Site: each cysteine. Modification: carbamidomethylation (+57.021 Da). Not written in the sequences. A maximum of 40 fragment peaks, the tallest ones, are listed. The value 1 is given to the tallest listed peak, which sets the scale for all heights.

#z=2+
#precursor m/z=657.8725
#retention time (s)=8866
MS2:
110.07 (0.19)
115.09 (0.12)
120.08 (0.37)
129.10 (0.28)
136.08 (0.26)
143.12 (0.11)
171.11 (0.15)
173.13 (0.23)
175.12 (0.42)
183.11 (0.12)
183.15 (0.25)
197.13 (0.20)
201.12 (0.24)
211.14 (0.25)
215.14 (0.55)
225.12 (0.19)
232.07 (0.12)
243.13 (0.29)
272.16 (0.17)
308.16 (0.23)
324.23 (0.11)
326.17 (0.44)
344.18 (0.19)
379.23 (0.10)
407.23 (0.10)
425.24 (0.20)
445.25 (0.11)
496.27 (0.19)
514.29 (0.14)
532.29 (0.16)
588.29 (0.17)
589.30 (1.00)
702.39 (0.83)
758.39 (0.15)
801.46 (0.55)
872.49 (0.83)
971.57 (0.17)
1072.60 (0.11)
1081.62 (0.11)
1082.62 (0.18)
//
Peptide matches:
1. ELTVAVLGSGAAAR (confidence 99%)
Modifications: none; Formula: C56H99N17O19; Monoisotopic mass: 1313.7303 Da; Explained intensity: 70%; Backbone bonds with an ion: 9 of 13; From protein: D-alanine--D-alanine ligase (ddl, Q7WFS4); Neutral mass: 1313.730 Da; Residues whose order the peaks leave open: E1-L2, G10-A13
Fragment ions: 589.30 = y7 | 872.49 = y10 | 702.39 = y8 | 215.14 = a2 | 801.46 = y9 | 326.17 = b3-H2O | 175.12 = y1 | 243.13 = b2 | 201.12 = internal TV | 173.13 = internal TV-CO | 425.24 = b4-H2O | 225.12 = b2-H2O | 344.18 = b3 | 496.27 = b5-H2O | 971.57 = y11 | 272.16 = internal TVA | 532.29 = y6 | 171.11 = internal VA | 514.29 = b5 | 183.11 = internal TV-H2O | 445.25 = y5 | 143.12 = internal VA-CO | 1072.60 = y12

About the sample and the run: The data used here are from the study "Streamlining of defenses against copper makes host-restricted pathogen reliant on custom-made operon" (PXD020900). Organism(s): Bordetella bronchiseptica. Recorded for this sample: material: cells; medium: Stainer-Scholte medium. The proteins underwent trypsin digestion. The data come from Q Exactive.